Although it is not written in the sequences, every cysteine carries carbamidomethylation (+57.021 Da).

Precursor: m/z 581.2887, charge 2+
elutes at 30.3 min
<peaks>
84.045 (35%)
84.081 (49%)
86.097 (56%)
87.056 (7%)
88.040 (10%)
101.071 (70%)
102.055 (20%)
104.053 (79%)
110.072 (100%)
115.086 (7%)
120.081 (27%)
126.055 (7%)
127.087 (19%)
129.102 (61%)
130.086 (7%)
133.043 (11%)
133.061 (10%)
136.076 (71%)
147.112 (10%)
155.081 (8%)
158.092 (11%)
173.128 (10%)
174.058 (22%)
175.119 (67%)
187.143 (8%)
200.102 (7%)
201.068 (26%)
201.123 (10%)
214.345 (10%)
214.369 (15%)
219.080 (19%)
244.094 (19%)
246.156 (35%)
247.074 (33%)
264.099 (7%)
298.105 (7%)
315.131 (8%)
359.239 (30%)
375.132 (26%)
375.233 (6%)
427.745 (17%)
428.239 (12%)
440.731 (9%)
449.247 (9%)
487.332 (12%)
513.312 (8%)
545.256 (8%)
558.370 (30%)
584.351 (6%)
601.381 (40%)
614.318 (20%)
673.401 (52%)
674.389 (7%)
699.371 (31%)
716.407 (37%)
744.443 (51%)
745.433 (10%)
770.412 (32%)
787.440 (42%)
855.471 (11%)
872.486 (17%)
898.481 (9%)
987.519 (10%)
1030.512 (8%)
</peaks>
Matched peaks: 175.119 (y1); 246.156 (y2); 359.239 (y3); 601.381 (y5); 716.407 (y6); 787.440 (y7); 247.074 (b2); 375.132 (b3); 158.092 (y1-NH3); 513.312 (y4-NH3); 584.351 (y5-NH3); 699.371 (y6-NH3); 770.412 (y7-NH3); 898.481 (y8-NH3); 449.247 (y8-H2O 2+); 219.080 (a2); 315.131 (internal DQA); 84.045 (immonium Q-NH3); 86.097 (immonium L/I); 88.040 (immonium D); 101.071 (immonium Q); 104.053 (immonium M)
Possible peptides:
#1 MDQADAK(+43.01)IAR | strong, 85%
#2 none of these | very weak, 15%
Modified residues: carbamylation on K7
Molecular formula: C46H80N16O17S
Mass error: +1.8 ppm
Taxon: Dreissena polymorpha
Order not fixed by the main ion series: M1-D2, A6-K7

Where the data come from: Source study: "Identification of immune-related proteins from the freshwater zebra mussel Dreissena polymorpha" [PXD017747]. The analysed material came from Dreissena polymorpha. Protease: trypsin. Measured on Q Exactive HF.